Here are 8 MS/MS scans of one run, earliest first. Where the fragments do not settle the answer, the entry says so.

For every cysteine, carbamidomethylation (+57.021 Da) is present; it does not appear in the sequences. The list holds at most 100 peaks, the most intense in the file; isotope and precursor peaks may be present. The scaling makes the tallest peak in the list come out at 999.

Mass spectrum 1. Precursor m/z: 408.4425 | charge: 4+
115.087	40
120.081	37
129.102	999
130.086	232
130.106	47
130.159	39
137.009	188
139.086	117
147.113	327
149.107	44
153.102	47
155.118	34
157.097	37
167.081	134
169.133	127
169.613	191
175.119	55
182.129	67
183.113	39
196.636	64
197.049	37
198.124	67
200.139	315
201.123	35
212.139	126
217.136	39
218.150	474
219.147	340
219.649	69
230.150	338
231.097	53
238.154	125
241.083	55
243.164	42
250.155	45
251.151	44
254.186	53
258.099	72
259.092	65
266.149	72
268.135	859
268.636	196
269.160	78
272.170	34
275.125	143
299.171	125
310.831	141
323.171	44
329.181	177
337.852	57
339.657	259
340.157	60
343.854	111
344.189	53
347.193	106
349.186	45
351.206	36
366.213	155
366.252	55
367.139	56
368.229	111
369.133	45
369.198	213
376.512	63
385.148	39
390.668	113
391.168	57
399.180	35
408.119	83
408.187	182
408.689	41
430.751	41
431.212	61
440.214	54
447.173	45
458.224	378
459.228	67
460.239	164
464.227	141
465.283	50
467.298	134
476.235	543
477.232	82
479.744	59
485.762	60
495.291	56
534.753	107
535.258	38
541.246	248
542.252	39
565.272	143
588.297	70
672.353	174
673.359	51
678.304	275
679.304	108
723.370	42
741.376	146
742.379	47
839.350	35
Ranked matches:
  AKS[+79.9663]PVTKS[+79.9663]PVEEAK, fairly confident
  AKS[+79.9663]PVT[+79.9663]KSPVEEAK, doubtful
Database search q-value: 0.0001
Peak assignments under the best match: 147.113 (y1); 218.150 (y2); 347.193 (y3); 476.235 (y4); 672.353 (y6); 839.350 (y7); 534.753 (y9^2+); 200.139 (b2); 367.139 (b3); 129.102 (y1-H2O); 130.086 (y1-NH3); 201.123 (y2-NH3); 329.181 (y3-H2O); 458.224 (y4-H2O); 741.376 (y7-H3PO4); 485.762 (y9-H3PO4^2+); 182.129 (b2-H2O); 183.113 (b2-NH3); 269.160 (b3-H3PO4); 366.213 (b4-H3PO4); 465.283 (b5-H3PO4); 431.212 (b8-H3PO4^2+); 479.744 (b9-H3PO4^2+); 130.106 (y1-H2O isotope); 459.228 (y4-H2O isotope); 535.258 (y9^2+ isotope); 673.359 (y6 isotope); 742.379 (y7-H3PO4 isotope)
Probably co-isolated: HHGDHGR, 2+, precursor 408.19. Ions: 175.119 (y1); 275.125 (b2); 369.198 (y3); 447.173 (b4); 541.246 (y5); 678.304 (y6)

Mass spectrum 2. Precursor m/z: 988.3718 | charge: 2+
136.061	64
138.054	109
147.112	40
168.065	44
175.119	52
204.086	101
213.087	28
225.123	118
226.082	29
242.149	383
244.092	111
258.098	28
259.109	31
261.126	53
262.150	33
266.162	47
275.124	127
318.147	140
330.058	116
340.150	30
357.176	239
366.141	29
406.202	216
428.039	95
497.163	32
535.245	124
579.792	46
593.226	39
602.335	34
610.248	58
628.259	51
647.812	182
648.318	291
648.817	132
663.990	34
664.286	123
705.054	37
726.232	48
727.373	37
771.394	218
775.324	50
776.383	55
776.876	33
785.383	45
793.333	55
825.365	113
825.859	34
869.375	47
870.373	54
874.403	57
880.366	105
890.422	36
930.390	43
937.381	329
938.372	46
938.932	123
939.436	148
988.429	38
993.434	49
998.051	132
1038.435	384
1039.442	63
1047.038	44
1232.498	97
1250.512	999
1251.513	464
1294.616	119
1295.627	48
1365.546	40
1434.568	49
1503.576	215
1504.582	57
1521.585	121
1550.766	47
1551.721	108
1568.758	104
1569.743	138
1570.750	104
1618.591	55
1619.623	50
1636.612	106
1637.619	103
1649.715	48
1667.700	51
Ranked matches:
  LQDSS[+79.9663]DPDTGSEEEGSSR, leaning
  LQDS[+79.9663]SDPDTGSEEEGSSR, doubtful
Peak assignments under the best match: 175.119 (y1); 262.150 (y2); 406.202 (y4); 535.245 (y5); 664.286 (y6); 793.333 (y7); 880.366 (y8); 937.381 (y9); 1038.435 (y10); 1250.512 (y12); 1365.546 (y13); 242.149 (b2); 357.176 (b3); 726.232 (b6); 775.324 (y7-H2O); 1232.498 (y12-H2O); 1434.568 (y14-H3PO4); 1521.585 (y15-H3PO4); 1636.612 (y16-H3PO4); 225.123 (b2-NH3); 340.150 (b3-NH3); 628.259 (b6-H3PO4); 213.087 (DP internal); 244.092 (QD internal); 1039.442 (y10 isotope); 1251.513 (y12 isotope); 1637.619 (y16-H3PO4 isotope)

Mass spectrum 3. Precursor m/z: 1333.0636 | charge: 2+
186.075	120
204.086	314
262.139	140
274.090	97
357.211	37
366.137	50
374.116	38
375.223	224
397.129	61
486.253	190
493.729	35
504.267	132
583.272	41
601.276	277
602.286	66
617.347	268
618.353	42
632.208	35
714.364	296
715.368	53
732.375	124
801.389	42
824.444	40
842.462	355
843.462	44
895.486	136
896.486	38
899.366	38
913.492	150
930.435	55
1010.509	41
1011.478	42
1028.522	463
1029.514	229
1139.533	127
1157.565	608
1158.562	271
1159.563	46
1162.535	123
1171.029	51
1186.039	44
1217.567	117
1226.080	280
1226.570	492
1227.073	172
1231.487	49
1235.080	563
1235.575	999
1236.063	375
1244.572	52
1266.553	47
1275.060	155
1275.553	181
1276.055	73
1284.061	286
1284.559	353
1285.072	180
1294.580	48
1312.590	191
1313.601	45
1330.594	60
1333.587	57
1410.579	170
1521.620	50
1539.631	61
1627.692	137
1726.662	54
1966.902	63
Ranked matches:
  KVEEDLKADEPS[+79.9663]SEES[+79.9663]DLEIDK, tentative
  KVEEDLKADEPSS[+79.9663]EES[+79.9663]DLEIDK, tentative
Peak assignments under the best match: 262.139 (y2); 375.223 (y3); 504.267 (y4); 617.347 (y5); 732.375 (y6); 899.366 (y7); 357.211 (b3); 486.253 (b4); 601.276 (b5); 714.364 (b6); 842.462 (b7); 913.492 (b8); 1028.522 (b9); 1157.565 (b10); 801.389 (y7-H3PO4); 930.435 (y8-H3PO4); 583.272 (b5-H2O); 824.444 (b7-H2O); 895.486 (b8-H2O); 1010.509 (b9-H2O); 1284.061 (p-H3PO4^2+); 374.116 (EED internal); 618.353 (y5 isotope); 715.368 (b6 isotope); 843.462 (b7 isotope); 896.486 (b8-H2O isotope); 1158.562 (b10 isotope); 1159.563 (b10 2nd isotope); 1284.559 (p-H3PO4^2+ isotope); 1285.072 (p-H3PO4^2+ 2nd isotope)

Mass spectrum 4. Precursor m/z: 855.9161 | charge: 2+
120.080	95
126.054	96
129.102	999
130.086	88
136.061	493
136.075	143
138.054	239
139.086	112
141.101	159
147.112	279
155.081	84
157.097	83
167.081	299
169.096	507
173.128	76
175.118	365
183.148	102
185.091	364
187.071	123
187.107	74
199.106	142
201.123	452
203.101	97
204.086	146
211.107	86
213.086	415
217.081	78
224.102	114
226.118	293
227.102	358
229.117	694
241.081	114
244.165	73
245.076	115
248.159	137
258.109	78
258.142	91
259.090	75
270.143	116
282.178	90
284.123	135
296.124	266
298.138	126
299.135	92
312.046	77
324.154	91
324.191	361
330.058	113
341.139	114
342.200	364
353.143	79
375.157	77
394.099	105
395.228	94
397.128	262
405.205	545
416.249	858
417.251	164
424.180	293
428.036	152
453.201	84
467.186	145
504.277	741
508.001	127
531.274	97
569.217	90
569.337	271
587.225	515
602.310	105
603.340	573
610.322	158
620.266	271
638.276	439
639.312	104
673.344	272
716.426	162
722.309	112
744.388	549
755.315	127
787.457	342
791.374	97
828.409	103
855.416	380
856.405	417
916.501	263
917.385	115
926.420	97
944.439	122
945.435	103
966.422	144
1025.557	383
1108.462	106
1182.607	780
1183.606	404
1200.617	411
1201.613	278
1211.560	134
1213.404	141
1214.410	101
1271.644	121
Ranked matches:
  EVLASS[+79.9663]QEALVVTER, fairly confident
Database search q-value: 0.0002
Peak assignments: 175.118 (y1); 405.205 (y3); 504.277 (y4); 603.340 (y5); 716.426 (y6); 787.457 (y7); 916.501 (y8); 1211.560 (y10); 229.117 (b2); 342.200 (b3); 1200.617 (y11-H3PO4); 1271.644 (y12-H3PO4); 211.107 (b2-H2O); 324.191 (b3-H2O); 395.228 (b4-H2O); 201.123 (a2); 1201.613 (y11-H3PO4 isotope)

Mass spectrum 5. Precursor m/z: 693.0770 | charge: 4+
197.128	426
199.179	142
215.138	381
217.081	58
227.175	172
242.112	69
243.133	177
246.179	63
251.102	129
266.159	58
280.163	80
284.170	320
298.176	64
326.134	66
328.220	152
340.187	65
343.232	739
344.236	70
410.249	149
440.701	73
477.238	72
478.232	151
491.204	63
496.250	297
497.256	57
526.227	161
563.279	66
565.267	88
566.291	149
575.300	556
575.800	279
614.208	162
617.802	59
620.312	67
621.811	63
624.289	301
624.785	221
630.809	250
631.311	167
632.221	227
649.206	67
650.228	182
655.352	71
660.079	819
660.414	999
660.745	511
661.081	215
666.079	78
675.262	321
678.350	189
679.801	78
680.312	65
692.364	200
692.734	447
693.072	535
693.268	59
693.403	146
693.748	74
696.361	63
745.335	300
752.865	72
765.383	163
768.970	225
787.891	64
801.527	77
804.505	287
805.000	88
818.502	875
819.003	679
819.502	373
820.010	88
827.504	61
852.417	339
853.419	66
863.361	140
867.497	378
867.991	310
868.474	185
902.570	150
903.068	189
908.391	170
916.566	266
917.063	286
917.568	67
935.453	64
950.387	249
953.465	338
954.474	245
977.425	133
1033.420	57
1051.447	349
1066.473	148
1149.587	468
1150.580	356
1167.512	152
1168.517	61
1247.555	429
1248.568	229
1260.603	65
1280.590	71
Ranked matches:
  LKSEGDDYSATLLEPVTSSLS[+79.9663]PDHK, confident
Peak assignments: 284.170 (y2); 496.250 (y4); 863.361 (y7); 950.387 (y8); 1051.447 (y9); 526.227 (y9^2+); 1247.555 (y11); 624.289 (y11^2+); 852.417 (y15^2+); 745.335 (b7); 908.391 (b8); 1066.473 (b10); 1167.512 (b11); 1280.590 (b12); 266.159 (y2-H2O); 478.232 (y4-H2O); 565.267 (y5-H3PO4); 678.350 (y6-H3PO4); 765.383 (y7-H3PO4); 953.465 (y9-H3PO4); 1033.420 (y9-H2O); 477.238 (y9-H3PO4^2+); 1149.587 (y11-H3PO4); 575.300 (y11-H3PO4^2+); 679.801 (y12-H2O^2+); 696.361 (y13-H3PO4^2+); 977.425 (b9-H2O); 752.865 (b14-H2O^2+); 693.072 (p^4+); 280.163 (PVT-H2O internal); 298.176 (PVT internal); 328.220 (TLL internal); 340.187 (LEP internal); 497.256 (y4 isotope); 575.800 (y11-H3PO4^2+ isotope); 624.785 (y11^2+ isotope); 954.474 (y9-H3PO4 isotope); 1168.517 (b11 isotope); 1248.568 (y11 isotope)

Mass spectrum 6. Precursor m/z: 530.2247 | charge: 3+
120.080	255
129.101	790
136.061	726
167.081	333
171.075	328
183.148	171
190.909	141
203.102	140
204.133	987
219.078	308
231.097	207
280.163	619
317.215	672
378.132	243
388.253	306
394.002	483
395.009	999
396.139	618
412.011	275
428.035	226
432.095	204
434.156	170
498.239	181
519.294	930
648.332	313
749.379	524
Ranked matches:
  DMS[+79.9663]PLSETEMALGK, leaning
  DMSPLS[+79.9663]ETEMALGK, doubtful
Peak assignments under the best match: 204.133 (y2); 317.215 (y3); 388.253 (y4); 519.294 (y5); 648.332 (y6); 749.379 (y7); 129.101 (y1-H2O); 219.078 (a2)

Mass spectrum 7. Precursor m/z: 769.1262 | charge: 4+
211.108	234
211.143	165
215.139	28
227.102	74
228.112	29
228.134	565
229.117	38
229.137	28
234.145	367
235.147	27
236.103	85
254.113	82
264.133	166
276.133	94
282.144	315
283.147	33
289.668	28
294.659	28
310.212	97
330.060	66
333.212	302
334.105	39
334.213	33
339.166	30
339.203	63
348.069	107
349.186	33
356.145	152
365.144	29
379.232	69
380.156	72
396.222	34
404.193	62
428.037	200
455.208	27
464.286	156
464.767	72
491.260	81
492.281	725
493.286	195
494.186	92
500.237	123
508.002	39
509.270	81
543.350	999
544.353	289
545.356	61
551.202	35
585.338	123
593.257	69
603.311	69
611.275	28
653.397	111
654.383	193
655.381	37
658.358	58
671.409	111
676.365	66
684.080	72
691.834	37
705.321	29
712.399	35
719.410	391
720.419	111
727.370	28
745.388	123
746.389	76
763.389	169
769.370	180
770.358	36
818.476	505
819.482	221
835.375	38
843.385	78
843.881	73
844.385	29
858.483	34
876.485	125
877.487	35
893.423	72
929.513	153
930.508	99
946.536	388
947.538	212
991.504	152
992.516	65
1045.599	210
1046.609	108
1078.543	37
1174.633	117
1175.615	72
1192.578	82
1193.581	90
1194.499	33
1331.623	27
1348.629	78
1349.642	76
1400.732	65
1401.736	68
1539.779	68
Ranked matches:
  VQPPSPLPSSIDSNSS[+79.9663]PEEVQFQPIVSK, doubtful
  VQPPSPLPSS[+79.9663]IDSNSSPEEVQFQPIVSK, doubtful
  VQPPSPLPSSIDSNS[+79.9663]SPEEVQFQPIVSK, doubtful
  VQPPSPLPSSIDS[+79.9663]NSSPEEVQFQPIVSK, doubtful
Peak assignments under the best match: 234.145 (y2); 333.212 (y3); 543.350 (y5); 671.409 (y6); 818.476 (y7); 946.536 (y8); 1045.599 (y9); 1174.633 (y10); 1400.732 (y12); 228.134 (b2); 509.270 (b5); 719.410 (b7); 215.139 (y4-NH3^2+); 653.397 (y6-H2O); 654.383 (y6-NH3); 929.513 (y8-NH3); 464.767 (y8-H2O^2+); 211.108 (b2-NH3); 491.260 (b5-H2O); 211.143 (PL internal); 227.102 (PE internal); 229.117 (ID internal); 264.133 (PPS-H2O internal); 276.133 (QF internal); 282.144 (PPS internal); 310.212 (PIV internal); 339.203 (QPI internal); 356.145 (PEE internal); 404.193 (QFQ internal); 492.281 (PPSPL internal); 500.237 (PSSID internal); 229.137 (b2 isotope); 235.147 (y2 isotope); 283.147 (PPS internal isotope); 334.213 (y3 isotope); 493.286 (PPSPL internal isotope); 544.353 (y5 isotope); 545.356 (y5 2nd isotope); 655.381 (y6-NH3 isotope); 720.419 (b7 isotope); 819.482 (y7 isotope); 930.508 (y8-NH3 isotope); 947.538 (y8 isotope); 1046.609 (y9 isotope); 1401.736 (y12 isotope)

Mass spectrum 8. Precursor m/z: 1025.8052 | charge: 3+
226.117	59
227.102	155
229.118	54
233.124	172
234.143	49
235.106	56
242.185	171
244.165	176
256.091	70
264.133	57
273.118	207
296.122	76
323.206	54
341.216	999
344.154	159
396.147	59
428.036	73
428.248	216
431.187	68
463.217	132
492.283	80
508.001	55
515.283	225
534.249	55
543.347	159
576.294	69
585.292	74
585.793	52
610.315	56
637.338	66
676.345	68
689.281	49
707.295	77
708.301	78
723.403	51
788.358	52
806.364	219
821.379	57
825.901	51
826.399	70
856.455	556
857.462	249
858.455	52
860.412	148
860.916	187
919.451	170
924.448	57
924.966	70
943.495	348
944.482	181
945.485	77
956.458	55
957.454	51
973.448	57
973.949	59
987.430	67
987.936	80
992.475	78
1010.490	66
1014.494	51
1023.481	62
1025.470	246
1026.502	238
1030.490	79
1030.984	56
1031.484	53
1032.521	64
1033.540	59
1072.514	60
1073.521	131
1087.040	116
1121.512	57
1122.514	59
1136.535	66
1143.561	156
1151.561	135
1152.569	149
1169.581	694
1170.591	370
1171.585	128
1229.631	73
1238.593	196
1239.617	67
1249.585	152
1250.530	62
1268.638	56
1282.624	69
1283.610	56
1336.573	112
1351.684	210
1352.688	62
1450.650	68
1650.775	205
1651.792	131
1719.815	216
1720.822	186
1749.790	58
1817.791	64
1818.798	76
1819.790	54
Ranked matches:
  ASGQSFEVILKS[+79.9663]PSDLS[+79.9663]PESPMLSSPPK, confident
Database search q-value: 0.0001
Peak assignments: 244.165 (y2); 341.216 (y3); 428.248 (y4); 515.283 (y5); 856.455 (y8); 943.495 (y9); 1169.581 (y11); 585.292 (y11^2+); 1336.573 (y12); 1249.585 (y22^2+); 344.154 (b4); 431.187 (b5); 707.295 (b7); 806.364 (b8); 919.451 (b9); 1032.521 (b10); 323.206 (y3-H2O); 1151.561 (y11-H2O); 1152.569 (y11-NH3); 576.294 (y11-H2O^2+); 1238.593 (y12-H3PO4); 1351.684 (y13-H3PO4); 676.345 (y13-H3PO4^2+); 1650.775 (y16-H3PO4); 825.901 (y16-H3PO4^2+); 1817.791 (y17-H3PO4); 973.448 (y18-H3PO4^2+); 1450.650 (y26-NH3^2+); 689.281 (b7-H2O); 788.358 (b8-H2O); 1229.631 (b12-H3PO4); 227.102 (PE internal); 229.118 (EV internal); 235.106 (SF internal); 242.185 (LK internal); 273.118 (SGQ internal); 463.217 (SFEV internal); 585.793 (y11^2+ isotope); 826.399 (y16-H3PO4^2+ isotope); 857.462 (y8 isotope); 973.949 (y18-H3PO4^2+ isotope); 1170.591 (y11 isotope); 1171.585 (y11 2nd isotope); 1352.688 (y13-H3PO4 isotope); 1651.792 (y16-H3PO4 isotope); 1818.798 (y17-H3PO4 isotope); 1819.790 (y17-H3PO4 2nd isotope)

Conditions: The study covers Macaca mulatta and Rattus norvegicus. The study develops an antibody-free, single-shot LC-MS/MS method to profile phosphorylation across the whole heat-stable tau protein, first in young versus aged rat frontal cortex and then in rhesus macaque prefrontal cortex. Macaques of different ages, young (<18 years) and aged (>18 years), including an aged animal with known low tau phosphorylation, were analysed. Each sample was run as total lysate and after TiO2 phosphopeptide enrichment, using either DTT or TCEP reduction. Sample conditions: material: dorsolateral prefrontal cortex; time: 7 years of age; age group: young; extract: heat-stable fraction, TiO2 phosphopeptide enrichment. The proteins had been digested by trypsin. The mass spectrometer used for acquisition was Q Exactive.